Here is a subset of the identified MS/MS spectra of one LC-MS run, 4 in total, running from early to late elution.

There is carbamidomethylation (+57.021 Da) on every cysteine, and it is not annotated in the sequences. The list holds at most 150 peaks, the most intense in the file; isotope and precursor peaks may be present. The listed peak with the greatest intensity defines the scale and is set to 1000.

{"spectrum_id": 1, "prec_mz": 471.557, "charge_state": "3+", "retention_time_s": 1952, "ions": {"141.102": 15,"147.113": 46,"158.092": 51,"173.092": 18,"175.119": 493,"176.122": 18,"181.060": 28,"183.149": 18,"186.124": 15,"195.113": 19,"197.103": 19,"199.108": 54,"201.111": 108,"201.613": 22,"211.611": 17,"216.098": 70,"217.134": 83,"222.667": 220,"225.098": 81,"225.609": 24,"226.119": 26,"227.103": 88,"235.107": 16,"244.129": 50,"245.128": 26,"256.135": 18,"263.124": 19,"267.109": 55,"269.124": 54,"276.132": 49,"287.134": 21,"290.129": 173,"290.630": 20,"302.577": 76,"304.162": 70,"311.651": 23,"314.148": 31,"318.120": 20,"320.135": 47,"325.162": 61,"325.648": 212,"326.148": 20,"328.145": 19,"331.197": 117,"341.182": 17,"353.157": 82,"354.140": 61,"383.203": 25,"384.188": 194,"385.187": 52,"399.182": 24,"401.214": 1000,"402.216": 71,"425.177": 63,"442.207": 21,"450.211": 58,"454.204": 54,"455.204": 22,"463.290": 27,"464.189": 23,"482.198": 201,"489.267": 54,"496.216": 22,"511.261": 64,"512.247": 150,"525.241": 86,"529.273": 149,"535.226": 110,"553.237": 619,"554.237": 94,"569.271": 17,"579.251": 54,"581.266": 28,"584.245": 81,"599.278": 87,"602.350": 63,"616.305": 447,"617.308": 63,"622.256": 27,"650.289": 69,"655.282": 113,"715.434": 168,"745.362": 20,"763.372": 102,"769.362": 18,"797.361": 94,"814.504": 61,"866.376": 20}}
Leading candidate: GASHEAPFSQPER
Chance of being right: 99%
Formula: C60H89N19O21
Calculated monoisotopic mass: 1411.6480 Da
Share of listed intensity explained: 73%
Bond coverage: 10 of 12
Residues whose order the peaks leave open: G1-S3
Peak assignments: 175.119 = y1; 304.162 = y2; 401.214 = y3; 201.111 = y3++; 529.273 = y4; 616.305 = y5; 763.372 = y6; 216.098 = b3; 353.157 = b4; 482.198 = b5; 553.237 = b6; 650.289 = b7; 325.648 = b7++; 797.361 = b8; 399.182 = b8++; 158.092 = y1-NH3; 287.134 = y2-NH3; 383.203 = y3-H2O; 384.188 = y3-NH3; 511.261 = y4-H2O; 512.247 = y4-NH3; 256.135 = y4-H2O++; 745.362 = y6-H2O; 464.189 = b5-H2O; 535.226 = b6-H2O; 866.376 = b9-H2O; 325.162 = a4; 454.204 = a5; 525.241 = a6; 769.362 = a8; 197.103 = int. SH-CO; 199.108 = int. PE-CO; 217.134 = int. PF-CO; 225.098 = int. SH; 226.119 = int. QP; 227.103 = int. PE; 235.107 = int. FS; 245.128 = int. PF; 267.109 = int. HE; 354.140 = int. SHE; 425.177 = int. ASHE; 176.122 = y1 isotope; 201.613 = y3++ isotope; 326.148 = b7++ isotope; 402.216 = y3 isotope; 455.204 = a5 isotope; 554.237 = b6 isotope; 617.308 = y5 isotope
Likely interfering peptide: KVIISAPSK, charge 2, m/z 471.80; its peaks: 147.113 = y1; 331.197 = y3; 489.267 = y5; 602.350 = y6; 715.434 = y7; 814.504 = y8

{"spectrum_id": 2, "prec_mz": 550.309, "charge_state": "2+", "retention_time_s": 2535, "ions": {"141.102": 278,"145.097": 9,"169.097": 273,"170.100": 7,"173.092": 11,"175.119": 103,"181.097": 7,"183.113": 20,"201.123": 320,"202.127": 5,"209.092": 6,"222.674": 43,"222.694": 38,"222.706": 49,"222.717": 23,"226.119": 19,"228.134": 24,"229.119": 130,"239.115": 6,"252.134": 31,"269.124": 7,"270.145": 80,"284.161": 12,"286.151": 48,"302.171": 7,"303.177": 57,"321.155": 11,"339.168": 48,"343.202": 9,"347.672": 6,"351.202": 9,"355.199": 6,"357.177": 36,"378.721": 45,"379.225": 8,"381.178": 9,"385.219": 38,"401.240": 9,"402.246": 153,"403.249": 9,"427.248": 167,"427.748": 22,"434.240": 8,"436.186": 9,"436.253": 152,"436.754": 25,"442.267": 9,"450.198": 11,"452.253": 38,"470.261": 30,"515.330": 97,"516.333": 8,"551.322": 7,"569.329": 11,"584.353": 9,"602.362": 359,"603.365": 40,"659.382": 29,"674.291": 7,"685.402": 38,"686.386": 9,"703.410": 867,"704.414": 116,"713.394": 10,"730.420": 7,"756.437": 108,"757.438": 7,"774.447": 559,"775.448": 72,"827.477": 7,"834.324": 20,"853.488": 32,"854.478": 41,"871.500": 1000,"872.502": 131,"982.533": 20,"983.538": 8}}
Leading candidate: VEPATSIVQR
Chance of being right: 99%
Formula: C47H82N14O16
Calculated monoisotopic mass: 1098.6033 Da
Share of listed intensity explained: 92%
Bond coverage: 8 of 9
Protein match: glutamate synthase (ferredoxin) (KK1_032080, A0A151RUY7)
Position in protein: 956-965
Taxon: Cajanus cajan
Residues whose order the peaks leave open: V1-E2
Peak assignments: 175.119 = y1; 303.177 = y2; 402.246 = y3; 515.330 = y4; 602.362 = y5; 703.410 = y6; 774.447 = y7; 871.500 = y8; 436.253 = y8++; 229.119 = b2; 286.151 = y2-NH3; 385.219 = y3-NH3; 584.353 = y5-H2O; 685.402 = y6-H2O; 686.386 = y6-NH3; 343.202 = y6-H2O++; 756.437 = y7-H2O; 378.721 = y7-H2O++; 853.488 = y8-H2O; 854.478 = y8-NH3; 427.248 = y8-H2O++; 982.533 = y9-H2O; 201.123 = a2; 141.102 = int. PA-CO; 145.097 = int. AT-CO; 169.097 = int. PA; 173.092 = int. AT; 228.134 = int. VQ; 252.134 = int. PAT-H2O; 270.145 = int. PAT; 284.161 = int. TSI-H2O; 302.171 = int. TSI; 357.177 = int. PATS; 401.240 = int. TSIV; 470.261 = int. PATSI; 569.329 = int. PATSIV; 170.100 = int. PA isotope; 202.127 = a2 isotope; 379.225 = y7-H2O++ isotope; 403.249 = y3 isotope; 427.748 = y8-H2O++ isotope; 436.754 = y8++ isotope; 516.333 = y4 isotope; 603.365 = y5 isotope; 704.414 = y6 isotope; 757.438 = y7-H2O isotope; 775.448 = y7 isotope; 872.502 = y8 isotope; 983.538 = y9-H2O isotope

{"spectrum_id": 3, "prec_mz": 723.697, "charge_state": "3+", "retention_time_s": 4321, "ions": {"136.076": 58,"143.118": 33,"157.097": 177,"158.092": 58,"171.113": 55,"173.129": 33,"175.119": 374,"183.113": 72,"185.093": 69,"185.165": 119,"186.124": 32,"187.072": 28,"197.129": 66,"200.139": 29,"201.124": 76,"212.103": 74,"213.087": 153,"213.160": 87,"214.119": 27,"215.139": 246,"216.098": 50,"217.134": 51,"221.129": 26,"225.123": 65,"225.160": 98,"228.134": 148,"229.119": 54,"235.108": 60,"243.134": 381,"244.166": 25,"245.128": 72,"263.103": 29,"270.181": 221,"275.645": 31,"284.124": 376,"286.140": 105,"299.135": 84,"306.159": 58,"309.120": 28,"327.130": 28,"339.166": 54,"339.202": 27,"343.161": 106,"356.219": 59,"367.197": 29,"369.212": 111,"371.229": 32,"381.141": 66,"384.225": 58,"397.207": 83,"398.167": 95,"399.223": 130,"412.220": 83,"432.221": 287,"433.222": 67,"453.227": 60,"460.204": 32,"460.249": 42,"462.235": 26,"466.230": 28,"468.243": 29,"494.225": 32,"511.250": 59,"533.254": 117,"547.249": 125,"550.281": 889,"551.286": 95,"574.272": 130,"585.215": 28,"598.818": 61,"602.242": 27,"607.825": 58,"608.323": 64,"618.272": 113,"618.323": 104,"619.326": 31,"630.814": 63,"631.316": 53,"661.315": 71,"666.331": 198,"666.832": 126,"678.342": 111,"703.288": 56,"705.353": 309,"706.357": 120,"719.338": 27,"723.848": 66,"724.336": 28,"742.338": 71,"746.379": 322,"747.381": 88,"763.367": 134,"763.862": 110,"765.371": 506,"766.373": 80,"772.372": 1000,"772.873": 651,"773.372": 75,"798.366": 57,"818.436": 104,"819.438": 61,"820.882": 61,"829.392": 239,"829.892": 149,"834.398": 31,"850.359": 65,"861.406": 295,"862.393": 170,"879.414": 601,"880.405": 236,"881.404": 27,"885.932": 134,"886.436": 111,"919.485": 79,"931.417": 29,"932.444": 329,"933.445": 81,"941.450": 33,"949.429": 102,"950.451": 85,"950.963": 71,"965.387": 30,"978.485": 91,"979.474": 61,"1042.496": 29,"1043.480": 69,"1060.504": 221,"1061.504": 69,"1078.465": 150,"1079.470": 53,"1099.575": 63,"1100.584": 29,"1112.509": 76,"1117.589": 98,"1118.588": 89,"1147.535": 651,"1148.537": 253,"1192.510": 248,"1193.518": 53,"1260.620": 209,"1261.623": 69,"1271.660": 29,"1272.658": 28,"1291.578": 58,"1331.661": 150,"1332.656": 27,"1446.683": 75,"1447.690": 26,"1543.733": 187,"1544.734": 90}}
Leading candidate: GVLELNPDALSQADKADQER
Chance of being right: 99%
Formula: C90H149N27O35
Calculated monoisotopic mass: 2168.0709 Da
Share of listed intensity explained: 57%
Bond coverage: 16 of 19
Protein match: Amidase C869.01 family (KK1_025110, A0A151SDL2)
Position in protein: 74-93
Taxon: Cajanus cajan
Residues whose order the peaks leave open: G1-V2, K15-A16, Q18-E19
Peak assignments: 175.119 = y1; 432.221 = y3; 547.249 = y4; 746.379 = y6; 861.406 = y7; 932.444 = y8; 1060.504 = y9; 1147.535 = y10; 574.272 = y10++; 1260.620 = y11; 630.814 = y11++; 1331.661 = y12; 666.331 = y12++; 1446.683 = y13; 1543.733 = y14; 772.372 = y14++; 829.392 = y15++; 885.932 = y16++; 950.451 = y17++; 157.097 = b2; 270.181 = b3; 399.223 = b4; 158.092 = y1-NH3; 1042.496 = y9-H2O; 1043.480 = y9-NH3; 763.367 = y14-H2O++; 820.882 = y15-NH3++; 941.450 = y17-H2O++; 371.229 = a4; 173.129 = int. LS-CO; 183.113 = int. LS-H2O; 185.093 = int. PD-CO; 185.165 = int. VL-CO; 187.072 = int. DA; 200.139 = int. KA; 201.124 = int. LS; 212.103 = int. NP; 213.087 = int. PD; 213.160 = int. VL; 215.139 = int. LE-CO; 216.098 = int. SQ; 225.123 = int. LE-H2O; 228.134 = int. LN; 243.134 = int. LE; 284.124 = int. PDA; 327.130 = int. NPD; 356.219 = int. LEL; 397.207 = int. PDAL; 398.167 = int. NPDA; 433.222 = y3 isotope; 631.316 = y11++ isotope; 666.832 = y12++ isotope; 747.381 = y6 isotope; 763.862 = y14-H2O++ isotope; 772.873 = y14++ isotope; 773.372 = y14++ 2nd isotope; 829.892 = y15++ isotope; 886.436 = y16++ isotope; 933.445 = y8 isotope; 1061.504 = y9 isotope; 1148.537 = y10 isotope; 1261.623 = y11 isotope; 1332.656 = y12 isotope; 1447.690 = y13 isotope; 1544.734 = y14 isotope

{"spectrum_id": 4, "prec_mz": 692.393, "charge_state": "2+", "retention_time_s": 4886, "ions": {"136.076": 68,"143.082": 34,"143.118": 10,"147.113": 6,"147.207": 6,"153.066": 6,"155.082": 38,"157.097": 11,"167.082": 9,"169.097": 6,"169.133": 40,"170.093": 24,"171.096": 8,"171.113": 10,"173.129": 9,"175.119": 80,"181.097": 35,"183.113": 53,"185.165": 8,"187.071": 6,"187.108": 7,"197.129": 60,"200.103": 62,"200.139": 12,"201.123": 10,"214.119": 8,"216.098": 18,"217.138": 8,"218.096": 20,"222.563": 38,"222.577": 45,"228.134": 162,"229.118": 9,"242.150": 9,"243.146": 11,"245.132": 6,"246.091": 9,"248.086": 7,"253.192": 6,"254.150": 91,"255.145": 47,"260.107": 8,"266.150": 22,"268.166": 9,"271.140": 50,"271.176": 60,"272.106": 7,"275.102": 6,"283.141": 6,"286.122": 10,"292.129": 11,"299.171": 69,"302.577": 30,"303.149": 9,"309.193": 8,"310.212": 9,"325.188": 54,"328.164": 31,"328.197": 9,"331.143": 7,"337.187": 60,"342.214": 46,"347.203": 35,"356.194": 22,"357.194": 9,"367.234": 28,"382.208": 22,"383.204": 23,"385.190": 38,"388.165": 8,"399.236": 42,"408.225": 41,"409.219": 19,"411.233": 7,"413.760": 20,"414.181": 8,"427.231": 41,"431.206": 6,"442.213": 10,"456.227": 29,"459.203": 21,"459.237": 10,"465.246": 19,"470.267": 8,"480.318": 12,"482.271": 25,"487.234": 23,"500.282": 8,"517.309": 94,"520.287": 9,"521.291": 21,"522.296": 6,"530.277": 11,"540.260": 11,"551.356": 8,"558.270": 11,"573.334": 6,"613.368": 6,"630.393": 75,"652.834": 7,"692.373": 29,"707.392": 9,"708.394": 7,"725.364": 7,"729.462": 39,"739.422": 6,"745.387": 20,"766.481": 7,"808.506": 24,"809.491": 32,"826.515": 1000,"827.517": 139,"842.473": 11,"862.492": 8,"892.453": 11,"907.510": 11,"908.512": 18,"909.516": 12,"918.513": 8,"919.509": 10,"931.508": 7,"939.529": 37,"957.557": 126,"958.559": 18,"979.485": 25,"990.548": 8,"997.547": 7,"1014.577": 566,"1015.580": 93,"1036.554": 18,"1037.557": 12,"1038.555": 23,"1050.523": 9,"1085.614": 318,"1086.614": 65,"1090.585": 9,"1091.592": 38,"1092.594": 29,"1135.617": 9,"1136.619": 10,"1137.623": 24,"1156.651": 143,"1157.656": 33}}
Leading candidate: AGVAAGMPVIGLATR
Chance of being right: 99%
Formula: C60H106N18O17S
Calculated monoisotopic mass: 1382.7704 Da
Share of listed intensity explained: 68%
Bond coverage: 10 of 14
Residues whose order the peaks leave open: A1-V3, G11-L12, A13-T14
Peak assignments: 175.119 = y1; 347.203 = y3; 517.309 = y5; 630.393 = y6; 729.462 = y7; 826.515 = y8; 413.760 = y8++; 957.557 = y9; 1014.577 = y10; 1085.614 = y11; 1156.651 = y12; 228.134 = b3; 299.171 = b4; 427.231 = b6; 558.270 = b7; 500.282 = y5-NH3; 613.368 = y6-NH3; 808.506 = y8-H2O; 809.491 = y8-NH3; 997.547 = y10-NH3; 409.219 = b6-H2O; 540.260 = b7-H2O; 200.139 = a3; 271.176 = a4; 399.236 = a6; 530.277 = a7; 143.082 = int. AA; 143.118 = int. VA-CO; 157.097 = int. GV; 169.133 = int. PV-CO; 171.113 = int. VA; 197.129 = int. PV; 200.103 = int. AAG; 242.150 = int. VAA; 260.107 = int. AGM; 286.122 = int. GMP; 310.212 = int. PVI; 331.143 = int. AAGM; 367.234 = int. PVIG; 385.190 = int. GMPV; 480.318 = int. PVIGL; 551.356 = int. PVIGLA; 827.517 = y8 isotope; 958.559 = y9 isotope; 1015.580 = y10 isotope; 1086.614 = y11 isotope; 1157.656 = y12 isotope
Likely interfering peptide: DAFASFGDVVEAR, charge 2, m/z 692.33; its peaks: 187.071 = b2; 573.334 = y5; 745.387 = y7; 892.453 = y8; 979.485 = y9; 1050.523 = y10

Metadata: Organism: Cajanus cajan. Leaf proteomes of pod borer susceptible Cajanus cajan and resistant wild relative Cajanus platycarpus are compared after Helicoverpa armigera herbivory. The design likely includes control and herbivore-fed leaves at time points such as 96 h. Sample details: material: leaf. Proteolysis was carried out with trypsin. Measurements were performed with Q Exactive HF as the instrument.